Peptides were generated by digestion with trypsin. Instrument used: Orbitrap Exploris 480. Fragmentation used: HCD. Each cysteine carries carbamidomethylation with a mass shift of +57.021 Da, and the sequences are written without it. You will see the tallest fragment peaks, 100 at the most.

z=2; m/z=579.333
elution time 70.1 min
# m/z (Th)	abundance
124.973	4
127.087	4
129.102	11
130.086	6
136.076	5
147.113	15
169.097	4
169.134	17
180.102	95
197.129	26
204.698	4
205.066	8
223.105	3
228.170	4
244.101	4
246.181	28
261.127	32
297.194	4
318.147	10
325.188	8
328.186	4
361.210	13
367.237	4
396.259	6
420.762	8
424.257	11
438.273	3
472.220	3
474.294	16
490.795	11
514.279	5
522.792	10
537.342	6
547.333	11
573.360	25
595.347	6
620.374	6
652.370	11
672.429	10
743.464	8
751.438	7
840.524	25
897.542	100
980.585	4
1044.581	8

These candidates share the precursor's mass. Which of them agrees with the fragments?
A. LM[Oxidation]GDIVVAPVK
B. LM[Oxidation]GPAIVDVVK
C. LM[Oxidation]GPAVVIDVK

C
The matched b and y ions number 9 for A, 11 for B and 14 for C.

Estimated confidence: 0.99
Fragment matches: y(1) +K (147.113), y(2) +V (246.181), y(3) +D (361.210), y(4) +I (474.294), y(5) +V (573.360), y(6) +V (672.429), y(7) +A (743.464), y(8) +P (840.524), y(8)²⁺ (420.762), y(9) +G (897.542), y(10) +M[Oxidation] (1044.581), y(10)²⁺ (522.792), b(2) +LM[Oxidation] (261.127), b(3) +G (318.147), y(1)-H2O (129.102), y(1)-NH3 (130.086), y(2)-H2O (228.170), y(10)-CH4SO²⁺ (490.795), y(10)-NH3²⁺ (514.279), b(2)-CH4SO (197.129), b(7)-CH4SO (620.374), precursor-CH4SO²⁺ (547.333), int(PA) (169.097), int(M[Oxidation]G) (205.066), int(GPAV) (325.188), int(VID) (328.186), int(PAVV) (367.237), int(PAVVID) (595.347)